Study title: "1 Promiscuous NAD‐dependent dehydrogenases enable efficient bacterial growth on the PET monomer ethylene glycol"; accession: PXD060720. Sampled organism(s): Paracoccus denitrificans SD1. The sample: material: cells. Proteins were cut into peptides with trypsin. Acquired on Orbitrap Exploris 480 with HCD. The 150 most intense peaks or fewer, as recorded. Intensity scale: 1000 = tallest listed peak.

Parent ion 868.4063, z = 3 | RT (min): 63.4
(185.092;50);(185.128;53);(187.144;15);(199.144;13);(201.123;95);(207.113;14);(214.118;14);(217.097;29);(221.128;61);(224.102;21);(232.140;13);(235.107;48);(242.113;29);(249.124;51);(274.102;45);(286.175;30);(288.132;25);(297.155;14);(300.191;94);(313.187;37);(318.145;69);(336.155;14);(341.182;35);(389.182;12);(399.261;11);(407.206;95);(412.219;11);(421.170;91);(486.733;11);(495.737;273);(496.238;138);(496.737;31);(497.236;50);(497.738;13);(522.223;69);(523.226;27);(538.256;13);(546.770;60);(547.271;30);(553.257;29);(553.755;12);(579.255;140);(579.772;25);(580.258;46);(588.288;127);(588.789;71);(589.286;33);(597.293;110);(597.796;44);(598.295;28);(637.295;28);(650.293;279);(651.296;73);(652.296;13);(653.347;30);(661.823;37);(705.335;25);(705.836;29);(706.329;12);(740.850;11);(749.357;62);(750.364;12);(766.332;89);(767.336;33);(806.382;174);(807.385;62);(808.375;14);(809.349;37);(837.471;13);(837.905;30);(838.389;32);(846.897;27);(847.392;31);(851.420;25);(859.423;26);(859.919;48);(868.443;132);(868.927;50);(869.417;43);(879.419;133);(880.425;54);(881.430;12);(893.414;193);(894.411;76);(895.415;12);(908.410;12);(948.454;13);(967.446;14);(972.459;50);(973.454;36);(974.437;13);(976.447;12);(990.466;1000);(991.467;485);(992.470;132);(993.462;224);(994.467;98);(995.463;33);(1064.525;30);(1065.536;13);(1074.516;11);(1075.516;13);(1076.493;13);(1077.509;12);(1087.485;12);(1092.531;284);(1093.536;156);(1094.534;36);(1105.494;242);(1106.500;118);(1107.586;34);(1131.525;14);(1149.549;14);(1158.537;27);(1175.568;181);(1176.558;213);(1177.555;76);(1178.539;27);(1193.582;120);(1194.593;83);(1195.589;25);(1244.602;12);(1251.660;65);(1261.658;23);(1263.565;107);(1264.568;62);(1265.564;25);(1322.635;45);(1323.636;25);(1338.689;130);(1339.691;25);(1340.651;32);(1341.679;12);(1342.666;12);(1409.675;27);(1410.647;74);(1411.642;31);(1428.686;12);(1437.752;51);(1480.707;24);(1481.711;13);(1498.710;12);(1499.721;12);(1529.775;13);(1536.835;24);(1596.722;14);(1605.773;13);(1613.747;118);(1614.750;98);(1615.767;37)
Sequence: ALAEDHELNVTFSADPSGVAGDTMR
Chance of being right: 0.99
Matched intensity: 84% | Bonds covered: 16 of 24 | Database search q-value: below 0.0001 | Species: Paracoccus denitrificans | Observed mass: 2602.197 Da
Peaks accounted for:
internal PS	185.092
b2	185.128
internal VT	201.123
internal FS-CO	207.113
internal NV	214.118
internal FS-H2O	217.097
internal TF-CO	221.128
internal PSG-H2O	224.102
internal FS	235.107
internal PSG	242.113
internal TF	249.124
internal SAD	274.102
internal TFS-H2O	318.145
internal TFS	336.155
internal PSGV	341.182
y3	407.206
internal PSGVA	412.219
internal FSAD	421.170
y10-H2O++	486.733
y10++	495.737
y10++ M+1	496.238
y10++ M+2	496.737
b10-NH3++	538.256
b10++	546.770
b10++ M+1	547.271
y11++	553.257
y11++ M+1	553.755
y5	579.255
y5 M+1	580.258
b11-H2O++	588.288
b11-H2O++ M+1	588.789
b11-H2O++ M+2	589.286
b11++	597.293
b11++ M+1	597.796
b11++ M+2	598.295
b6	637.295
y6	650.293
y6 M+1	651.296
y6 M+2	652.296
b12-H2O++	661.823
b13-H2O++	705.335
b13-NH3++	705.836
b14-H2O++	740.850
y7	749.357
y7 M+1	750.364
b7	766.332
b7 M+1	767.336
y8	806.382
y8 M+1	807.385
b16-H2O++	846.897
b16-NH3++	847.392
a8	851.420
b8	879.419
b8 M+1	880.425
b8 M+2	881.430
y9	893.414
y9 M+1	894.411
y9 M+2	895.415
y10-H2O	972.459
y10-H2O M+1	973.454
b9-NH3	976.447
y10	990.466
y10 M+1	991.467
y10 M+2	992.470
b9	993.462
b9 M+1	994.467
b9 M+2	995.463
b10-H2O	1074.516
b10-NH3	1075.516
y11-H2O	1087.485
b10	1092.531
b10 M+1	1093.536
b10 M+2	1094.534
y11	1105.494
y11 M+1	1106.500
b11-H2O	1175.568
b11-NH3	1176.558
b11-NH3 M+1	1177.555
b11	1193.582
b11 M+1	1194.593
b11 M+2	1195.589
y13	1263.565
y13 M+1	1264.568
y13 M+2	1265.564
b12-H2O	1322.635
b12-H2O M+1	1323.636
b12	1340.651
b13-H2O	1409.675
y14	1410.647
y14 M+1	1411.642
b14-H2O	1480.707
b14-H2O M+1	1481.711
b14	1498.710
b14 M+1	1499.721
b15-NH3	1596.722
b15	1613.747
b15 M+1	1614.750
b15 M+2	1615.767